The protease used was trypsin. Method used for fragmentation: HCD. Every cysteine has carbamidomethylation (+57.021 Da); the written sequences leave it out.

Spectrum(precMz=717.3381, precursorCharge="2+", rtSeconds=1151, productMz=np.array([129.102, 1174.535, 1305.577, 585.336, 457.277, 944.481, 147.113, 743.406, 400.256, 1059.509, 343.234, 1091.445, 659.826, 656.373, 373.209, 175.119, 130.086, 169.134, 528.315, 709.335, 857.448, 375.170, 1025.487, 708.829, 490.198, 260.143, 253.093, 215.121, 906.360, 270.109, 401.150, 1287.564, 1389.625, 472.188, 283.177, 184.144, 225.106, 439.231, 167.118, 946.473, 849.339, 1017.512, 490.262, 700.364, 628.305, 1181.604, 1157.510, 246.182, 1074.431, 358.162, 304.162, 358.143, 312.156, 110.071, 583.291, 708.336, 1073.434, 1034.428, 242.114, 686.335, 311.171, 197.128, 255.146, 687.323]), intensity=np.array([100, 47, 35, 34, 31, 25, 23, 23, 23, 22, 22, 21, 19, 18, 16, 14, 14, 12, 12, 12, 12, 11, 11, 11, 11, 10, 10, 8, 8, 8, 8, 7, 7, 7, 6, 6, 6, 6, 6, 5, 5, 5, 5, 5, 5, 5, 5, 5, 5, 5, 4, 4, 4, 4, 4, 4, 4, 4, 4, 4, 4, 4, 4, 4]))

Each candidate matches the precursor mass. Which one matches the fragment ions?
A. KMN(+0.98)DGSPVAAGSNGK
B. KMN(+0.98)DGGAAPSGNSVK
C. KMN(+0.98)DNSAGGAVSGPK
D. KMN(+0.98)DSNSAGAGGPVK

Answer: D, KMN(+0.98)DSNSAGAGGPVK.

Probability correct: 99%
What each peak is:
- 147.113: y1
- 246.182: y2
- 343.234: y3
- 400.256: y4
- 457.277: y5
- 528.315: y6
- 585.336: y7
- 656.373: y8
- 743.406: y9
- 857.448: y10
- 944.481: y11
- 1059.509: y12
- 1174.535: y13
- 1305.577: y14
- 260.143: b2
- 375.170: b3
- 490.198: b4
- 849.339: b8
- 906.360: b9
- 1034.428: b11
- 1091.445: b12
- 1287.564: b14
- 129.102: y1-H2O
- 130.086: y1-NH3
- 1157.510: y13-NH3
- 358.143: b3-NH3
- 472.188: b4-H2O
- 1073.434: b12-H2O
- 708.336: precursor-H2O^2
- 708.829: precursor-NH3^2
- 169.134: internal PV-CO
- 197.128: internal PV
- 311.171: internal GGPV
- 709.335: precursor-NH3^2 iso1
- 1074.431: b12-H2O iso1